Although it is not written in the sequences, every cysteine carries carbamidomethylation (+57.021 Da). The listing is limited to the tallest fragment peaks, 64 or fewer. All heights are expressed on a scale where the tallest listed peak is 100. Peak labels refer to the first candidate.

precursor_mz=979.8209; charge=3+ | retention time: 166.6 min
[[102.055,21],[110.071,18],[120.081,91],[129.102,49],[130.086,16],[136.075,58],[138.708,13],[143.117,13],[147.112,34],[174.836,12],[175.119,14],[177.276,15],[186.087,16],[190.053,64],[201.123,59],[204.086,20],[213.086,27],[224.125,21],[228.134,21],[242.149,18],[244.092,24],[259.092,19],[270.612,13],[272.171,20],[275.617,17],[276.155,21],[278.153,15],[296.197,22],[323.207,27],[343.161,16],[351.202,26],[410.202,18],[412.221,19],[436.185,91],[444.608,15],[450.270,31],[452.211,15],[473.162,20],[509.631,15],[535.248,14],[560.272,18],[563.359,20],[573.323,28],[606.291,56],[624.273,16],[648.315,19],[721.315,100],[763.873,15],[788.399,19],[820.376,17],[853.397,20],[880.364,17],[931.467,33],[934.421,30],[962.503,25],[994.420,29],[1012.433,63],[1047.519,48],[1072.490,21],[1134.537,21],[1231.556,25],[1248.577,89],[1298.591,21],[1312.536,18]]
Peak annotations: 102.055 = immonium E, 129.102 = y1-H2O, 130.086 = y1-NH3, 147.112 = y1, 276.155 = y2, 296.197 = internal PVV, 351.202 = internal PGPV, 436.185 = y3, 450.270 = internal PGPVV, 535.248 = y4, 606.291 = y5, 624.273 = b14-NH3++, 721.315 = y6, 788.399 = b17++, 820.376 = y7, 934.421 = y8, 962.503 = y18++, 1047.519 = y9, 1134.537 = y10, 1231.556 = y11-NH3, 1248.577 = y11
Ranked matches: {"PTDSSRGSGPAPGPVVLLNSLNVDAVCEK isolated at M+1": 0.85}
Modified residues: only the fixed ones
Share of listed intensity explained: 42%
Backbone bonds with an ion: 13 of 28
From protein: Kinase D-interacting substrate of 220 kDa (KIDINS220, Q9ULH0)
Position in protein: 1190-1218
Measured neutral mass: 2936.441 Da (M+1 peak)

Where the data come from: This sample is of Homo sapiens origin. Recorded for this sample: method: strong cation exchange fractionation; extract: strong cation exchange peptide fraction; fraction: SCX fraction 3. The spectra were recorded with HCD fragmentation.